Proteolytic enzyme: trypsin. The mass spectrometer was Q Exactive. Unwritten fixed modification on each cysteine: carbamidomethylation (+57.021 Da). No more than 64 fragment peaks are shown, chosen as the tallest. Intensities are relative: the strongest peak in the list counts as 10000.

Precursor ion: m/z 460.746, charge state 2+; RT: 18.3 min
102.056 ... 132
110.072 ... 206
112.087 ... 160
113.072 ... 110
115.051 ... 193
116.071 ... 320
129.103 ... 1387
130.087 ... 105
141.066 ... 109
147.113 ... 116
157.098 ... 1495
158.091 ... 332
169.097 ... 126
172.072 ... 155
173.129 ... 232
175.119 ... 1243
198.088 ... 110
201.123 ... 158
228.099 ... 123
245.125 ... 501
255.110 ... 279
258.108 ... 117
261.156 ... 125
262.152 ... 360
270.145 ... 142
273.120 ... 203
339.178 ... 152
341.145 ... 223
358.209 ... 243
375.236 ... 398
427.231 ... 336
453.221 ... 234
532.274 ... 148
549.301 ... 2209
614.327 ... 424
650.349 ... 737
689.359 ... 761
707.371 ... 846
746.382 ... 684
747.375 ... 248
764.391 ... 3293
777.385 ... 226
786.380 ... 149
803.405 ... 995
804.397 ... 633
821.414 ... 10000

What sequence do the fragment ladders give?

Precursor m/z 460.746 at 2+ works out to 919.477 Da neutral mass.

In the y series, reading runs from the C-terminus and begins at water plus a proton (19.018):
y1 175.119: +156.101 = R
y2 262.152: +87.033 = S
y3 375.236: +113.084 = L/I
y5 549.301: +174.065 = possibly S + S
y6 650.349: +101.048 = T
y7 707.371: +57.022 = G
y8 764.391: +57.020 = G
y9 821.414: +57.023 = G
Delta (MH+ - last y): 99.07 = V

That gives VGGGT(174.065 Da)LSR; these steps do not settle the rest. Each L may be isoleucine.

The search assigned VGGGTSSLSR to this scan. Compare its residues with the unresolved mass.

174.065 = SS (calculated 174.064)
The peptide's calculated mass is 919.472 Da.

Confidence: 99%
Matched peaks:
- 821.414: y9
- 764.391: y8
- 549.301: y5
- 157.098: b2
- 129.103: a2
- 175.119: y1
- 803.405: y9-H2O
- 707.371: y7
- 689.359: y7-H2O
- 650.349: y6
- 245.125: y2-NH3
- 375.236: y3
- 262.152: y2
- 158.091: y1-NH3
- 358.209: y3-NH3
- 173.129: SL-CO internal
- 273.120: GGGT internal
- 115.051: GG internal
- 112.087: imm. R-NH3
- 201.123: SL internal
- 172.072: GGG internal
- 532.274: y5-NH3